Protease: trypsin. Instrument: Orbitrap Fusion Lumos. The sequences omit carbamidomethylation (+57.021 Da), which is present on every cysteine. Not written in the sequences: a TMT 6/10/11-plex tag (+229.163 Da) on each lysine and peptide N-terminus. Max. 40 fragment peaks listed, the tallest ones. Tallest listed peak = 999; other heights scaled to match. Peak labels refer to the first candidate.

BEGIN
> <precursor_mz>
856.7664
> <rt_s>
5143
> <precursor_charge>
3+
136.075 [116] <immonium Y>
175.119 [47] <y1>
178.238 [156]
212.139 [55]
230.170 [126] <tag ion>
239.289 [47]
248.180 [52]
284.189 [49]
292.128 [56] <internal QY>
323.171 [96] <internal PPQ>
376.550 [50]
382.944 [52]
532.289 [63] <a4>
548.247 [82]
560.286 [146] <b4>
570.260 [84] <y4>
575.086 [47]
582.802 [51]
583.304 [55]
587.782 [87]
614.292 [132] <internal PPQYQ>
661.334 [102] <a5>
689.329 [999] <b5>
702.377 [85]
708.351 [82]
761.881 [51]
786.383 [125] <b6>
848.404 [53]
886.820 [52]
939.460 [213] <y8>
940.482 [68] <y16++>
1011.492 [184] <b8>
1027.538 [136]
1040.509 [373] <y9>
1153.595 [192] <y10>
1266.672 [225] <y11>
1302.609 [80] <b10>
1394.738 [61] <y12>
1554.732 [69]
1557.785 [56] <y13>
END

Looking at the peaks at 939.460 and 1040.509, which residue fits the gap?
Peak-to-peak difference 101.049; matches threonine (T), residue mass 101.048.

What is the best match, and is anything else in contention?
#1 DSGAEPPQYQLLTGAQIHEER, secure, 99%